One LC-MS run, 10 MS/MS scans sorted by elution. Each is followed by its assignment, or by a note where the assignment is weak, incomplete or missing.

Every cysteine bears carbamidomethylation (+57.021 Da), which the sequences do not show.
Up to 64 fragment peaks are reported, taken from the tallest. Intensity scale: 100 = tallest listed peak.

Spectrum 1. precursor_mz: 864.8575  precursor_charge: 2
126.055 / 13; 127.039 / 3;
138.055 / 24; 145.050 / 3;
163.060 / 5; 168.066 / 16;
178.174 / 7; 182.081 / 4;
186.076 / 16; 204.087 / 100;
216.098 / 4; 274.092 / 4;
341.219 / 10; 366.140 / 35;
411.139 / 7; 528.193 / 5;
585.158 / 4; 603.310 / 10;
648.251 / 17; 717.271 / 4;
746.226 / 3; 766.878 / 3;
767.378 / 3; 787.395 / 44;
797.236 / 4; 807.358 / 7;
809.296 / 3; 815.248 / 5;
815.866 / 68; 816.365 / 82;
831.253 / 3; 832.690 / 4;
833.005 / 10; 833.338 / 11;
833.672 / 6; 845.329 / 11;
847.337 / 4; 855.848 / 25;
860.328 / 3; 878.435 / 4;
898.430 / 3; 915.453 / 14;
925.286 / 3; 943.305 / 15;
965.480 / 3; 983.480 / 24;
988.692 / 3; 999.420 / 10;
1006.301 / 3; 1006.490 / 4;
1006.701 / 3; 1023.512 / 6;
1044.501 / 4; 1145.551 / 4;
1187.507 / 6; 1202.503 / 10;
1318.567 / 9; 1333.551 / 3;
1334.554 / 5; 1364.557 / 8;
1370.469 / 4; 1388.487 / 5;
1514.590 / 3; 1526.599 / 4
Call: S[Phospho]RSPGT[Phospho]PAGEGSGSPPK (35%)
Annotation:
ion	m/z
y3	341.219
b3	411.139
b6-H3PO4	648.251
b6	746.226
prec-H3PO4(2+)	815.866
prec-H3PO4(2+)+i	816.365
prec-H2O(2+)	855.848
y11	983.480
y14	1318.567
b14-H2O	1370.469
b14	1388.487

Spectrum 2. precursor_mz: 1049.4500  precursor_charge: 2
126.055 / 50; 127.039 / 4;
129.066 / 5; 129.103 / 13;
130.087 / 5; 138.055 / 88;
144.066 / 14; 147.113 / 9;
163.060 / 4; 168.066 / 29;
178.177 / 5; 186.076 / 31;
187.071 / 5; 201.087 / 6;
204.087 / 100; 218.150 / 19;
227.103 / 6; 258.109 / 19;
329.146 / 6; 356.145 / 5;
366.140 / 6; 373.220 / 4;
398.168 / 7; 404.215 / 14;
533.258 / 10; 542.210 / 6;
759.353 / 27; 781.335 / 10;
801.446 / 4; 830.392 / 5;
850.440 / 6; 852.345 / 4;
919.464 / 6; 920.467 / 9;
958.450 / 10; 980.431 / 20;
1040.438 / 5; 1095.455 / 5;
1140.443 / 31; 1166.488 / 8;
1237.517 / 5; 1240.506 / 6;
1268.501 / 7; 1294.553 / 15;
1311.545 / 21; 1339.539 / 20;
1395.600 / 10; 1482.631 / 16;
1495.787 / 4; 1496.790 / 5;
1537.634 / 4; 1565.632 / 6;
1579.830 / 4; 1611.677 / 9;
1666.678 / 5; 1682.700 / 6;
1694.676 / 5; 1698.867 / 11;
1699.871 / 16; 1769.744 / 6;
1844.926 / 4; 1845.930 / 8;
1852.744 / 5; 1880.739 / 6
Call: AGEASAESTGAADGAAPEEGEAK with a sodium ion in place of a proton (+21.982 Da) (unlocalised) (90%)
Protein: Brain acid soluble protein 1 (Basp1, Q91XV3)
Residues: 124-146
Taxon: Mus musculus
Annotation:
ion	m/z
b2	129.066
y1-H2O	129.103
y1-NH3	130.087
y1	147.113
y2	218.150
b3	258.109
b4	329.146
int PEE	356.145
b5-H2O	398.168
y4	404.215
y5	533.258
int PEEGE	542.210
y7	759.353
y8	830.392
y10	958.450
prec-H2O(2+)	1040.438
y11	1095.455
b13	1140.443
y12	1166.488
a15	1240.506
b15	1268.501
y14	1294.553
a16	1311.545
b16	1339.539
y15	1395.600
y16	1482.631
a18	1537.634
b18	1565.632
y17	1611.677
a19	1666.678
y18	1682.700
b19	1694.676
y19	1769.744
a21	1852.744
b21	1880.739

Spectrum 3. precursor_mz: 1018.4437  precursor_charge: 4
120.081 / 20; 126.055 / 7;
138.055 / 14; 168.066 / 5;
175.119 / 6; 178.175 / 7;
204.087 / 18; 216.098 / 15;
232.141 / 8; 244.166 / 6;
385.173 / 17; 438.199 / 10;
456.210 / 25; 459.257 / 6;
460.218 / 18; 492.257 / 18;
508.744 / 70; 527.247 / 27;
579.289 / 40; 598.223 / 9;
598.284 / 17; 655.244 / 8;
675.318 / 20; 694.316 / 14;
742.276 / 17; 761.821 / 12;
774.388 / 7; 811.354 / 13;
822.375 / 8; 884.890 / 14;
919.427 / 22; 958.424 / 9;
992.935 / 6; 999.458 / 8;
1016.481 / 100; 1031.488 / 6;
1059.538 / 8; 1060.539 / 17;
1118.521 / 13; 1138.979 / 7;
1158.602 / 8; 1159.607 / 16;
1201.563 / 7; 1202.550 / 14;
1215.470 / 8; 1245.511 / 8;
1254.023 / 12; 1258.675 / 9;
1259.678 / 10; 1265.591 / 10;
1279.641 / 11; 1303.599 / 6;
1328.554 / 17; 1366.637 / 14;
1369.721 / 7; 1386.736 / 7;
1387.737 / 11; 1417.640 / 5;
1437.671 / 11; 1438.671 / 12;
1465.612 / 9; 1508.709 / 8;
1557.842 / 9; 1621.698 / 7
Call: DNSGSHGSPTSGMLHGVFFSCNTEFNTGQ[Deamidated]PPQDSPYGR (65%); else DNSGSHGSPTSGMLHGVFFSCNTEFN[Deamidated]TGQPPQDSPYGR (25%)
The fragments leave the site open.
Annotation for the leading candidate:
ion	m/z
imm F	120.081
y1	175.119
int NT	216.098
y2	232.141
int TGQ[Deamidated]P	385.173
int PPQD	438.199
y8(2+)	460.218
y4	492.257
y9(2+)	508.744
y5	579.289
b6	598.223
b7	655.244
y6	694.316
b8	742.276
b16(2+)	761.821
b17(2+)	811.354
y7	822.375
b18(2+)	884.890
y8	919.427
b19(2+)	958.424
b20-H2O(2+)	992.935
y9-NH3	999.458
y9	1016.481
b22(2+)	1138.979
y11	1202.550
b13	1215.470
b24-NH3(2+)	1245.511
b24(2+)	1254.023
y12	1303.599
b14	1328.554
y13	1417.640
b15	1465.612
b17	1621.698

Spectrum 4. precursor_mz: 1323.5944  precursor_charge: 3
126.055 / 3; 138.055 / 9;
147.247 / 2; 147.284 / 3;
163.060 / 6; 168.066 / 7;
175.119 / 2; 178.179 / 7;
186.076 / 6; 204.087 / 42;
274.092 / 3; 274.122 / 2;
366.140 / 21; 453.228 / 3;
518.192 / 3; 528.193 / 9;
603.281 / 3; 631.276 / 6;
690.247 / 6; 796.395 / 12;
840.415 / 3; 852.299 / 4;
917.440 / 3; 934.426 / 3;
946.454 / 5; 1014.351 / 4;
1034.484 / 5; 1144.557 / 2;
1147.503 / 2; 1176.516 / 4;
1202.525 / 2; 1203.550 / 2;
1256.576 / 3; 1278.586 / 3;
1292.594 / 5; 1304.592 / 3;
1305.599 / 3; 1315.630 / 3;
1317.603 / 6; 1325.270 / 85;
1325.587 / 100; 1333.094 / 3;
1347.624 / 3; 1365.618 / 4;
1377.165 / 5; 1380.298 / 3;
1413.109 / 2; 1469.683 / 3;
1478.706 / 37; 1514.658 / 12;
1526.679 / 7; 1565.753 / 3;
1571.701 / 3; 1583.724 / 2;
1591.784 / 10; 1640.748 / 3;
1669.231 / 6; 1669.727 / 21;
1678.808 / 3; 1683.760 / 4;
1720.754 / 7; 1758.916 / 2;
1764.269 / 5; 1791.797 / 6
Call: no confident match

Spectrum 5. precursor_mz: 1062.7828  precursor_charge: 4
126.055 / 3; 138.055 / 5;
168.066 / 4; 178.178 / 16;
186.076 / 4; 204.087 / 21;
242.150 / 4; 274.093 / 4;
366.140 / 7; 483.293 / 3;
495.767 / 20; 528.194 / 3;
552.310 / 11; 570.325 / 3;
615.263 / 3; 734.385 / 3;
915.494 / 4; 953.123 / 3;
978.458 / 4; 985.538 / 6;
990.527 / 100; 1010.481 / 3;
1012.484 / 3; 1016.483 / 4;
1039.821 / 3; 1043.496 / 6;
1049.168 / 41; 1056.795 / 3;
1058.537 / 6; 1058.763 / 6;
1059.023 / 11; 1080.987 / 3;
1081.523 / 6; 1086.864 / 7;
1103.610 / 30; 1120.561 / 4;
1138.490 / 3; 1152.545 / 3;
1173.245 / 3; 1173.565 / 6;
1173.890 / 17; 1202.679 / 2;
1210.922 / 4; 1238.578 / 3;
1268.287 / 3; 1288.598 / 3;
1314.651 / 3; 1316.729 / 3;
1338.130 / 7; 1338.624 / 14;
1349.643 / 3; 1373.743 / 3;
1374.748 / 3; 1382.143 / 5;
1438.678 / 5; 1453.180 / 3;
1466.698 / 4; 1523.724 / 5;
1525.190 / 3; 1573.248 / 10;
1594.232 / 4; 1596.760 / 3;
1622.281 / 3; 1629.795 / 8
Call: LQQLSGSSAISSSDLFGNMDGAHGGGTVSLGNVLPTADIAQFK (90%)
Error: +5.1 ppm
Annotation:
ion	m/z
b2	242.150
b4	483.293
y9(2+)	495.767
y10(2+)	552.310
b5	570.325
b10	985.538
y9	990.527
y10	1103.610
b23(2+)	1152.545
y11	1202.679
b27(2+)	1288.598
y12	1316.729
b28(2+)	1338.130
b28(2+)+i	1338.624
y13	1373.743
y13+i	1374.748
b31(2+)	1466.698
b32(2+)	1523.724
b33(2+)	1573.248
b34(2+)	1629.795

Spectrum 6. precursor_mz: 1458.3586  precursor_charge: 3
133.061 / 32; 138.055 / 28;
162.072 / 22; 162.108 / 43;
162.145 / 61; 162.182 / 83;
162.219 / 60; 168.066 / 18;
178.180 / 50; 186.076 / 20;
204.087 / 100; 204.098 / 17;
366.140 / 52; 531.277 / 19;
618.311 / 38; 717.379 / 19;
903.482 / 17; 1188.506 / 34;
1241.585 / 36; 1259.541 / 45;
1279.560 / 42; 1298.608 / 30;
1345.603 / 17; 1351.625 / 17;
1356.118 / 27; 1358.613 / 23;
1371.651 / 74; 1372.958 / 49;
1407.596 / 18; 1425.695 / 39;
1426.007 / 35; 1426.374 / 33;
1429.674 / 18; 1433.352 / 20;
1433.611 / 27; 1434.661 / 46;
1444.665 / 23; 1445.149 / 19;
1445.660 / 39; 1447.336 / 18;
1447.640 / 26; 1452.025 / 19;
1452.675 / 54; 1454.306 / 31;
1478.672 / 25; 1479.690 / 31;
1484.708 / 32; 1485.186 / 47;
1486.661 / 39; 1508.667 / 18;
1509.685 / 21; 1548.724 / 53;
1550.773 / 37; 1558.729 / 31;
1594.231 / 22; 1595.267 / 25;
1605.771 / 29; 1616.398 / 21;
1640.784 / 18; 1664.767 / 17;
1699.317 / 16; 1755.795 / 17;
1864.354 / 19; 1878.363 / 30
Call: T[Phospho]QEPAEPQKDELLGFTDQSFSPEDAESLSVLSVVSPDTAK with an M+1 precursor (25%); else TQEPAEPQKDELLGFTDQSFSPEDAESLS[Phospho]VLSVVSPDTAK with an M+1 precursor (20%); else TQEPAEPQKDELLGFTDQSFSPEDAES[Phospho]LSVLSVVSPDTAK with an M+1 precursor (10%)
The fragments leave the site open.
Annotation for the leading candidate:
ion	m/z
y5	531.277
y6	618.311
y7	717.379
y9	903.482
prec-H2O(3+)	1452.025

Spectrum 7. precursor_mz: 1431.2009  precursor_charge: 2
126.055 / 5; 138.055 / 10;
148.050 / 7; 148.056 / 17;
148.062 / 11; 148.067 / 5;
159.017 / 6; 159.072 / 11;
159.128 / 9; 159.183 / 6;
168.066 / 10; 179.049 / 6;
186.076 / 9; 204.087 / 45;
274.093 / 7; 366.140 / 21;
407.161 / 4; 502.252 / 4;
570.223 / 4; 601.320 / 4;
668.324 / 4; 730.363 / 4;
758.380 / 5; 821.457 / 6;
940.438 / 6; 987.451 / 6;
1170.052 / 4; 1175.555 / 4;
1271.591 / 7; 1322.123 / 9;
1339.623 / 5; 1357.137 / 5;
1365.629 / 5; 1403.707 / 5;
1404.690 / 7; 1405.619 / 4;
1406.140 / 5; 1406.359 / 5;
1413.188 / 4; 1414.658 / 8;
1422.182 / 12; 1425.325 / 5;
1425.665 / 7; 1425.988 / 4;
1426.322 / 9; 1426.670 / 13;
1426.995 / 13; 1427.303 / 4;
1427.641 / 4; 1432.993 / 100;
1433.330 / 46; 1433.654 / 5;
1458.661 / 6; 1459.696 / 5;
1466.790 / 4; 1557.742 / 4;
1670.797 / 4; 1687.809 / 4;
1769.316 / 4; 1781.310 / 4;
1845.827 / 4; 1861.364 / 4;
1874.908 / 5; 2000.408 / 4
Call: LADQCTGLQGFLVFHSFGGGTGSGFTSL (90%)
Error: +13.4 ppm
Cleavage: one end was not made by the enzyme
Annotation:
ion	m/z
b5-H2O	570.223
y7	668.324
y11	940.438
b9	987.451
b25(2+)	1271.591
b26(2+)	1322.123
b27-NH3(2+)	1357.137
b27(2+)	1365.629
b13	1403.707
prec-H2O(2+)	1422.182
y15	1458.661
y16	1557.742
y17	1670.797
b15	1687.809
y19	1874.908

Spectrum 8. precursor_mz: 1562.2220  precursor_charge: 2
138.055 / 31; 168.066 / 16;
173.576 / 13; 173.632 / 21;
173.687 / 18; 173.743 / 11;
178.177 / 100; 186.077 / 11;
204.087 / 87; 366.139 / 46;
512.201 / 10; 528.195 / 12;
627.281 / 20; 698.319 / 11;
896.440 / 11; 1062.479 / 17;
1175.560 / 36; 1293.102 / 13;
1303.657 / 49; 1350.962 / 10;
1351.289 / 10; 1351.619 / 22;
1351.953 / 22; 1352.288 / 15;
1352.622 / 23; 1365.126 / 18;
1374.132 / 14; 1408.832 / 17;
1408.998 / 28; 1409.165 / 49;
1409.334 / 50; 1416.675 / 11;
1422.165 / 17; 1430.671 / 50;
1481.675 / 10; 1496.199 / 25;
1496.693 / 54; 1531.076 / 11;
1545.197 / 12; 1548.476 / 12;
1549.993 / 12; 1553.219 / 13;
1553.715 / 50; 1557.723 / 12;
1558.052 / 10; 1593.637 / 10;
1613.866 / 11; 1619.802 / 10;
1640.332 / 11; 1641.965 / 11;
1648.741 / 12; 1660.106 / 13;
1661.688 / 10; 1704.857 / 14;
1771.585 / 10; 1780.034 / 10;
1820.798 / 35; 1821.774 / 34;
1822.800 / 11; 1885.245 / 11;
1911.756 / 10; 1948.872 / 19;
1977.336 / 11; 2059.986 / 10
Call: GDFLASLENDIKPAFGTNQEDYASYIMN (90%)
Error: +3.7 ppm
Cleavage: one end was not made by the enzyme
Annotation:
ion	m/z
y5	627.281
y6	698.319
b10	1062.479
b11	1175.560
b12	1303.657
b25-H2O(2+)	1365.126
b25(2+)	1374.132
b26-NH3(2+)	1422.165
b26(2+)	1430.671
b27(2+)	1496.199
b27(2+)+i	1496.693
prec-H2O(2+)	1553.219
prec-NH3(2+)	1553.715
y16	1820.798
y17	1948.872

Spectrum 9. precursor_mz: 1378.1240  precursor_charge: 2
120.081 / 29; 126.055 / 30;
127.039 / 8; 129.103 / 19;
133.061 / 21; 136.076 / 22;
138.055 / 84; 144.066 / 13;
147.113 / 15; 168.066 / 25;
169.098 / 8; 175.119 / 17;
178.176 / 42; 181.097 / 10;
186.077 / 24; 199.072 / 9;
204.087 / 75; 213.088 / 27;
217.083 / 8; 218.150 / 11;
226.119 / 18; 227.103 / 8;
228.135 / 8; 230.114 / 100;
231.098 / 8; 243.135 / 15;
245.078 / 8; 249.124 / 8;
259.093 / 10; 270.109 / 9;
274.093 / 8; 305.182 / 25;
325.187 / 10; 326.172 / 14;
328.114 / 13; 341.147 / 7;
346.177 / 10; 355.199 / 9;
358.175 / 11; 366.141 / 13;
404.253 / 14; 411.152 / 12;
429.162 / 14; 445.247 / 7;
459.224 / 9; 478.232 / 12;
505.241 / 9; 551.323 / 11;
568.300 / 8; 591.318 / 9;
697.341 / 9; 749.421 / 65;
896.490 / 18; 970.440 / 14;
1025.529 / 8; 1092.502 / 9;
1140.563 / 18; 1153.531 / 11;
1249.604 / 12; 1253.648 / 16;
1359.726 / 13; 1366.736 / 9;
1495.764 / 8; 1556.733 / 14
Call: ESETFSDSS[Phospho]PIEIIDEFPTFVSAK (70%); else ESETFSDS[Phospho]SPIEIIDEFPTFVSAK (15%); else ESETFS[Phospho]DSSPIEIIDEFPTFVSAK (5%)
The fragments leave the site open.
Protein: Reticulon-4 (Rtn4, Q99P72)
Residues: 831-854
Taxon: Mus musculus
Annotation for the leading candidate:
ion	m/z
imm F	120.081
y1-H2O	129.103
y1	147.113
b2-H2O	199.072
b2	217.083
y2	218.150
y3	305.182
b3-H2O	328.114
int FPT	346.177
y4	404.253
b4-H2O	429.162
int PTFV	445.247
y5	551.323
y7	749.421
y8	896.490
y9	1025.529
y10	1140.563
y11	1253.648
y12	1366.736
y13	1495.764

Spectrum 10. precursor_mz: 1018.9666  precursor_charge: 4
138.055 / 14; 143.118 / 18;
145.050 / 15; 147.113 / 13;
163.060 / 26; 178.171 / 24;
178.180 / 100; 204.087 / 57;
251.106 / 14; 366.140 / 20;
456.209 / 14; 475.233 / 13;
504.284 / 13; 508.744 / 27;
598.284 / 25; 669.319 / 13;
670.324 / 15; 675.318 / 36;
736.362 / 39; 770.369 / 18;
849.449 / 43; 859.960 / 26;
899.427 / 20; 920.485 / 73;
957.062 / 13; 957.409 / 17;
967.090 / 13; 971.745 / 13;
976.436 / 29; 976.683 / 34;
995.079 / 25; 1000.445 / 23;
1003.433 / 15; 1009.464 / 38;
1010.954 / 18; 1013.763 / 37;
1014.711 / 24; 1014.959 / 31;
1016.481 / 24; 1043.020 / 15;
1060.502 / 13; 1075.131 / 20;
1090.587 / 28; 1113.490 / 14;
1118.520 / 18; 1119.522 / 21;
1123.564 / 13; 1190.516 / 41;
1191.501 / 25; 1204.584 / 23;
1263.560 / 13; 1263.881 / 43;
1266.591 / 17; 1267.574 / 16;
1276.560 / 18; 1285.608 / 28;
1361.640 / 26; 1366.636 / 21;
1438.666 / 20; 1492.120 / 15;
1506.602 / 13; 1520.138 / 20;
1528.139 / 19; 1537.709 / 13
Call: ILGYT[Phospho]EDQVVSCDFNSNSHSSTFDAGAGIALNDNFVK (15%); else ILGYTEDQVVS[Phospho]CDFNSNSHSSTFDAGAGIALNDNFVK (10%); else ILGY[Phospho]TEDQVVSCDFNSNSHSSTFDAGAGIALNDNFVK (10%); else ILGYTEDQVVSCDFNS[Phospho]NSHSSTFDAGAGIALNDNFVK (5%)
The fragments leave the site open.
Annotation for the leading candidate:
ion	m/z
y1	147.113
y6	736.362
y7	849.449
y8	920.485
prec-NH3(4+)	1014.711
prec-NH3(4+)+i	1014.959
y10	1090.587
y34(3+)	1263.881
b11-H2O	1267.574
b27(2+)	1492.120

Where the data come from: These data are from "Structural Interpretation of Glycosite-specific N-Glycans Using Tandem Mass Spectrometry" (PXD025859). Experimental condition: organism: Mus musculus; material: brain; treatment: untreated; extract: MAX glycopeptide enrichment. Protease for the digest: trypsin. The spectra come from Orbitrap Fusion Lumos, and fragmentation was by HCD.